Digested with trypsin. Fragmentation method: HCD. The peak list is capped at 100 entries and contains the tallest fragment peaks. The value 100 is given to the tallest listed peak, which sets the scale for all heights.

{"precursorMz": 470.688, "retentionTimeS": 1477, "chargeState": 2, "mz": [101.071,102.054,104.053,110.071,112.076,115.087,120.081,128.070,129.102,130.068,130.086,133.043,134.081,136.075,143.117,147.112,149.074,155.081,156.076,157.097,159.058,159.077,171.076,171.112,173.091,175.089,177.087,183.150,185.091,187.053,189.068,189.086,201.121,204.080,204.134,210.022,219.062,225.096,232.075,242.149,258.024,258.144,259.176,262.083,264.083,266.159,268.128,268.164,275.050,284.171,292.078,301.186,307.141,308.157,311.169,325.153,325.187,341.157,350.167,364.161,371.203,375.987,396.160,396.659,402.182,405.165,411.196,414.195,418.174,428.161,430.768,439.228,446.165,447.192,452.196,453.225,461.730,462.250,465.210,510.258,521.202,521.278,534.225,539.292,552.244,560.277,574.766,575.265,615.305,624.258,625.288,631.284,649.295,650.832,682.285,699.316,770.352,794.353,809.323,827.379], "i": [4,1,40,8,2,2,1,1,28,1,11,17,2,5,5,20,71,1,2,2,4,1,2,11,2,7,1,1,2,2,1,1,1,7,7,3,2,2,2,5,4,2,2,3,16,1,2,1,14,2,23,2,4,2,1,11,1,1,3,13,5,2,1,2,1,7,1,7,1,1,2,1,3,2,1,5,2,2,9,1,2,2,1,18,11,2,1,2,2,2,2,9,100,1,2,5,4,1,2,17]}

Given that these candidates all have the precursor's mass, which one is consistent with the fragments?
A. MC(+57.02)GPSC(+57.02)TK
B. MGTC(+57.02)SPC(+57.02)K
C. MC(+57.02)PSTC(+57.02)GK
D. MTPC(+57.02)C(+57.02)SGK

C fits best.

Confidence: 0.99
Peak assignments: 104.053 M immonium | 129.102 y(1)-18 | 130.086 y(1)-17 | 133.043 C(cam) immonium | 147.112 y(1) | 157.097 int. PS-28 | 171.076 int. ST-18 | 185.091 int. PS | 189.086 int. ST | 204.134 y(2) | 262.083 int. TC(+57.02) | 264.083 a(2) | 292.078 b(2) | 325.153 y(6)(2+) | 364.161 y(3) | 396.160 y(7)-18(2+) | 396.659 y(7)-17(2+) | 405.165 y(7)(2+) | 446.165 int. C(+57.02)PST | 465.210 y(4) | 534.225 y(5)-18 | 552.244 y(5) | 631.284 y(6)-18 | 649.295 y(6) | 809.323 y(7)